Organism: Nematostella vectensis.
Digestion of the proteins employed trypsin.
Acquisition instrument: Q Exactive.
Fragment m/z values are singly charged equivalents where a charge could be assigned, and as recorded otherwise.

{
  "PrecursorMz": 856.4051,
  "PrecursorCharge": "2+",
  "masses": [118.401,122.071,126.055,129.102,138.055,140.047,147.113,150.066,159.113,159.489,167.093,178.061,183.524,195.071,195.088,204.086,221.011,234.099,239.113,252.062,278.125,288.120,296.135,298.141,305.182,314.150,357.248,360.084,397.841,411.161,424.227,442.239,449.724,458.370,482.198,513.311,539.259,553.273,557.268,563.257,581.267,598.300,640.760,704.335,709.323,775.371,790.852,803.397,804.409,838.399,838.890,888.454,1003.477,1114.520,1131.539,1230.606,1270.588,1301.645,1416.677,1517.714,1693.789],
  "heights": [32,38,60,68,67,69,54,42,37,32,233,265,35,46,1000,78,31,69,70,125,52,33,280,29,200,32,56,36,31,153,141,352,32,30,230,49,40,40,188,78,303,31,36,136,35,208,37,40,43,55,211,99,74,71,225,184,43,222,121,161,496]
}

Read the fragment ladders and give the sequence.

Precursor: m/z 856.4051; charge: 2+; neutral mass: 1710.796 Da.

The y ions, taken from the C-terminus, build up from water plus a proton (19.018):
y1 147.113: +128.095 = K
y3 305.182: +158.069 = possibly A + S, or G + T (order not shown)
y4 442.239: +137.057 = H
y5 557.268: +115.029 = D
y6 704.335: +147.067 = F
y7 775.371: +71.036 = A
y8 888.454: +113.083 = L/I
y9 1003.477: +115.023 = D
y10 1131.539: +128.062 = Q
y11 1230.606: +99.067 = V
y12 1301.645: +71.039 = A
y13 1416.677: +115.032 = D
y14 1517.714: +101.037 = T
Whole peptide (MH+) minus the last y ion: 194.09 = possibly G + H, or P + P (order not shown)

From the N-terminus, the b series, with one proton (1.007) as its origin:
b2 195.088: +194.081 = possibly G + H (order not shown)
b3 296.135: +101.047 = T
b4 411.161: +115.026 = D
b5 482.198: +71.037 = A
b6 581.267: +99.069 = V
b7 709.323: +128.056 = Q

What the steps support is [194.081 Da]TDAVQDLAFDH[158.069 Da]K; they leave the rest open. L stands for leucine or isoleucine, which have the same mass.

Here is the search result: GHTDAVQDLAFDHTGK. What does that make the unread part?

194.081 = GH (calculated 194.080)
158.069 = TG (calculated 158.069)
Whole peptide: calculated 1710.796 Da, measured 1710.796.

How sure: 99%
Fragment matches:
mz,ion
129.102,y1-H2O
147.113,y1
167.093,a2
195.088,b2
239.113,int(HT)
278.125,b3-H2O
288.120,int(TDA)
296.135,b3
305.182,y3
411.161,b4
424.227,y4-H2O
442.239,y4
482.198,b5
539.259,y5-H2O
553.273,a6
557.268,y5
563.257,b6-H2O
581.267,b6
704.335,y6
709.323,b7
775.371,y7
888.454,y8
1003.477,y9
1114.520,y10-NH3
1131.539,y10
1230.606,y11
1301.645,y12
1416.677,y13
1517.714,y14